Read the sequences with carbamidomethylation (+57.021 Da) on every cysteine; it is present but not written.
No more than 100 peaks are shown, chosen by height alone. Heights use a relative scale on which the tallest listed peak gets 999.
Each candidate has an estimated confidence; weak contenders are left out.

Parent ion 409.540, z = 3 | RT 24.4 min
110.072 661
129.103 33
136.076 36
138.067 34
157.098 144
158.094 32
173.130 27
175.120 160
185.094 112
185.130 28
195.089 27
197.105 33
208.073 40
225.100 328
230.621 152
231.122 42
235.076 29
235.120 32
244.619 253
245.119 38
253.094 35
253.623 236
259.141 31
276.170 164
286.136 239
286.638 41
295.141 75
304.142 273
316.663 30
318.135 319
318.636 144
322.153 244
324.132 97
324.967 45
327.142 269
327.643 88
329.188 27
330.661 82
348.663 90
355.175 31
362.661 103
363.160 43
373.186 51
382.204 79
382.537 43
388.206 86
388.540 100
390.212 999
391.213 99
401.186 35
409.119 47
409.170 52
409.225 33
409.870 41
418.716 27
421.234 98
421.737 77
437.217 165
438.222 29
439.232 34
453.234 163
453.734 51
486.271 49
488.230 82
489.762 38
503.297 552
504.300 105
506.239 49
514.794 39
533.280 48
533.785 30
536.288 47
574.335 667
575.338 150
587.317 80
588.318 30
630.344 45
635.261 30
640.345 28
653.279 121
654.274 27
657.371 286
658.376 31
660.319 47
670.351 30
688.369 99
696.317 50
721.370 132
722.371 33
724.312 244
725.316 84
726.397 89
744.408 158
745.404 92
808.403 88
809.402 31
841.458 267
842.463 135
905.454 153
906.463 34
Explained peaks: 175.120 = y1 +R, 276.170 = y2 +T, 390.212 = y3 +N, 503.297 = y4 +L, 574.335 = y5 +A, 721.370 = y6 +M(+15.99), 808.403 = y7 +S, 905.454 = y8 +P, 453.234 = y8(2+), 185.094 = b2 +PS, 322.153 = b3 +H, 506.239 = b5 +PS, 253.623 = b5(2+), 653.279 = b6 +M(+15.99), 327.142 = b6(2+), 724.312 = b7 +A, 362.661 = b7(2+), 158.094 = y1-NH3, 259.141 = y2-NH3, 373.186 = y3-NH3, 486.271 = y4-NH3, 657.371 = y6-CH4SO, 744.408 = y7-CH4SO, 841.458 = y8-CH4SO, 421.234 = y8-CH4SO(2+), 304.142 = b3-H2O, 488.230 = b5-H2O, 244.619 = b5-H2O(2+), 635.261 = b6-H2O, 318.135 = b6-H2O(2+), 660.319 = b7-CH4SO, 157.098 = a2, 696.317 = a7, 388.206 = p-CH4SO(3+), 185.130 = internal AL, 197.105 = internal SH-CO, 225.100 = internal SH, 235.076 = internal SM(+15.99), 235.120 = internal HP, 110.072 = imm(H), 245.119 = b5-H2O(2+) isotope, 318.636 = b6-H2O(2+) isotope, 327.643 = b6(2+) isotope, 363.160 = b7(2+) isotope, 388.540 = p-CH4SO(3+) isotope, 391.213 = y3 isotope, 421.737 = y8-CH4SO(2+) isotope, 453.734 = y8(2+) isotope, 504.300 = y4 isotope, 575.338 = y5 isotope, 658.376 = y6-CH4SO isotope, 722.371 = y6 isotope, 725.316 = b7 isotope, 809.402 = y7 isotope, 842.463 = y8-CH4SO isotope, 906.463 = y8 isotope
Sequence: PSHPSM(+15.99)ALNTR
ID confidence: almost certain
Molecular formula: C50H83N17O17S; Bonds covered: 9 of 10; Source protein: Chromodomain-helicase-DNA-binding protein 4 (CHD4, Q14839); Protein positions: 1811-1821; Observed mass: 1225.598 Da; Order taken from the database: P1-S2

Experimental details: The sample analysed here came from Homo sapiens. Dissociation method: HCD.